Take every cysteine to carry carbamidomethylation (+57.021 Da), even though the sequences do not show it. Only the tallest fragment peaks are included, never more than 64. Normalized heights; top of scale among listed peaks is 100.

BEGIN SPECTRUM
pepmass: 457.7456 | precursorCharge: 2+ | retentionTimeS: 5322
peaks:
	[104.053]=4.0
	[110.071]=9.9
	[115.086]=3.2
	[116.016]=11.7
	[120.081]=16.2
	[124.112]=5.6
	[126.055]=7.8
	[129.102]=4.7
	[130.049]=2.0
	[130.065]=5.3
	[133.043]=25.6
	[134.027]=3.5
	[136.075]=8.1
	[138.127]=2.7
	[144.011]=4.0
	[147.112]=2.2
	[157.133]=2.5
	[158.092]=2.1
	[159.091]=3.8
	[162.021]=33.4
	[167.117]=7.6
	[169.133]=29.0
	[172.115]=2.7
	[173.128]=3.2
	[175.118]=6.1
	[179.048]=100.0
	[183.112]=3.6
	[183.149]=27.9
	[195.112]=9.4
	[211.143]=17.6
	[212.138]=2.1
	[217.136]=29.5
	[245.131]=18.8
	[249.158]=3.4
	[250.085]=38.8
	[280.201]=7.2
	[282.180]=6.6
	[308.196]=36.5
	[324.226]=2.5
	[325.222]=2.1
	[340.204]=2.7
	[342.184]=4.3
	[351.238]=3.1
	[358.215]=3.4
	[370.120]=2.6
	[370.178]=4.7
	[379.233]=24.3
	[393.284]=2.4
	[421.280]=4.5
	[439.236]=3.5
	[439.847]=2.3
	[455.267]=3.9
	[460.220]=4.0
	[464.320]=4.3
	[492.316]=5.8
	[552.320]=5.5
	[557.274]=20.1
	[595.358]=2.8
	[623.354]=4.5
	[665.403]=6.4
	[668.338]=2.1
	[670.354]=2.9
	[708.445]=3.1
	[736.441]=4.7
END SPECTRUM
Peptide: IMLPPIAC (prob. 99%)
Modifications: only the fixed ones; Chemical formula: C41H71N9O10S2; Precursor error: +0.1 ppm; Matched intensity: 55%; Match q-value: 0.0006; Protein: H(+)-transporting two-sector ATPase (bma-vha-13, A0A0J9XZN0); Protein's organism: Brugia malayi; Residues whose order the peaks leave open: I1-M2
Identified fragments:
- y1, 179.05
- y2, 250.09
- y4, 460.22
- y5, 557.27
- y6, 670.35
- b2, 245.13
- b3, 358.22
- b4, 455.27
- b5, 552.32
- b6, 665.40
- b7, 736.44
- b3-H2O, 340.20
- a2, 217.14
- a7, 708.45
- int(PIA), 282.18
- int(LPP), 308.20
- int(MLP), 342.18
- int(PPIA), 379.23
- int(LPPI), 421.28
- int(MLPP), 439.24
- imm M, 104.05
- imm C(cam), 133.04

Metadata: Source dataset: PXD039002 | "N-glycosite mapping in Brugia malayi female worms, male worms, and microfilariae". The analysed material came from Brugia malayi. The sample: material: microfilariae; time: microfilariae; treatment: PNGase F deglycosylation in 18O water; extract: total tryptic peptides (no enrichment). Enzyme used for proteolysis: trypsin. Note that the data were acquired on Q Exactive with HCD fragmentation.